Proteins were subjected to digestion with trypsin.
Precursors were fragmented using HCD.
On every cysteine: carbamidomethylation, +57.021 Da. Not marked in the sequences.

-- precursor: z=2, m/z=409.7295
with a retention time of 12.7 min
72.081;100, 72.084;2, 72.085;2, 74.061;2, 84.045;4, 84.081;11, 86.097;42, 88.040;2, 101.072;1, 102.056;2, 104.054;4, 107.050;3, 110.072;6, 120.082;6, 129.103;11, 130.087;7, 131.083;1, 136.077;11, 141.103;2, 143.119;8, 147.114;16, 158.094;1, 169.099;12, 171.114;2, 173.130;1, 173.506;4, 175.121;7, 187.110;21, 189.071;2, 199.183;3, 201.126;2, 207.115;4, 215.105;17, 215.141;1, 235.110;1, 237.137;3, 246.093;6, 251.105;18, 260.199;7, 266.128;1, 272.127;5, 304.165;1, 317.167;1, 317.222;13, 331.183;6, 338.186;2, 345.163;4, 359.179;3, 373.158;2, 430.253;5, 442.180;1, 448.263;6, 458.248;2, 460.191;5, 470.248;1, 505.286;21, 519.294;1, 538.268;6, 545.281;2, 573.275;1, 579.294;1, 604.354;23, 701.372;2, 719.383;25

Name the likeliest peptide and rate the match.
VDVGMGIK, 0.99

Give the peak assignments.
72.08 is imm V | 84.08 is imm K-NH3 | 86.10 is imm L/I | 88.04 is imm D | 104.05 is imm M | 129.10 is y(1)-H2O | 130.09 is y(1)-NH3 | 143.12 is internal-GI-CO | 147.11 is y(1) | 171.11 is internal-GI | 187.11 is a(2) | 189.07 is internal-GM | 215.11 is b(2) | 246.09 is internal-GMG | 260.20 is y(2) | 272.13 is internal-DVG | 317.22 is y(3) | 345.16 is internal-VGMG | 359.18 is internal-GMGI | 430.25 is y(4)-H2O | 448.26 is y(4) | 505.29 is y(5) | 604.35 is y(6) | 701.37 is y(7)-H2O | 719.38 is y(7)

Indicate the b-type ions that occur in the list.
b2.

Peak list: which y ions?
y1, y2, y3, y4, y5, y6 and y7.

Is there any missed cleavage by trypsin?
Count: 0.

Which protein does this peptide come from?
Multifunctional protein URA2 (URA2, P07259), residues 1734 to 1741.